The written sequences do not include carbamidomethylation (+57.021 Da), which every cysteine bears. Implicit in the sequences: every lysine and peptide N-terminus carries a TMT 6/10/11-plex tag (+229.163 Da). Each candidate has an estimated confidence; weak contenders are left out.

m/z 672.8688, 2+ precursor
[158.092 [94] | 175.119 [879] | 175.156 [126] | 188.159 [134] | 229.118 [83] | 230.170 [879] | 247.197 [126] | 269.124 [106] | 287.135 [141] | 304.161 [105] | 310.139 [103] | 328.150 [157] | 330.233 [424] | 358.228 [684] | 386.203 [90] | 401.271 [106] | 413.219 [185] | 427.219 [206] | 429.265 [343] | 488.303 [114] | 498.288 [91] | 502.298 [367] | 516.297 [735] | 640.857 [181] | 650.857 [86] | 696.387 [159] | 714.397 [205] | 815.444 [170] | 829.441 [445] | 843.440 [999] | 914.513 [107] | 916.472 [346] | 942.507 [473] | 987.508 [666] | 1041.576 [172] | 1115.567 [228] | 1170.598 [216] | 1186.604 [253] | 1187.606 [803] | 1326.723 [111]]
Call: QASPTEVVER
Probability: 0.99
Theoretical neutral mass: 1343.7248 Da
Precursor error: -1.3 ppm
Bond coverage: 8 of 9
Protein match: Pumilio homolog 2 (Pum2, Q80U58)
Protein's organism: Mus musculus
Precursor neutral mass: 1343.723 Da
Order not fixed by the main ion series: P4-T5
Fragment ions: 175.119 -> y1, 304.161 -> y2, 502.298 -> y4, 829.441 -> y7, 916.472 -> y8, 987.508 -> y9, 358.228 -> b1, 429.265 -> b2, 516.297 -> b3, 714.397 -> b5, 843.440 -> b6, 942.507 -> b7, 1041.576 -> b8, 158.092 -> y1-NH3, 287.135 -> y2-NH3, 386.203 -> y3-NH3, 498.288 -> b3-H2O, 696.387 -> b5-H2O, 330.233 -> a1, 401.271 -> a2, 488.303 -> a3, 815.444 -> a6, 914.513 -> a7, 229.118 -> int(EV), 310.139 -> int(PTE-H2O), 328.150 -> int(PTE), 427.219 -> int(PTEV), 230.170 -> cleaved tag

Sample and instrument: Taxonomy: Mus musculus. Sample conditions: strain: C57BL/6J; genotype: wild type. Protease: trypsin. The measurements were made on Orbitrap Fusion Lumos.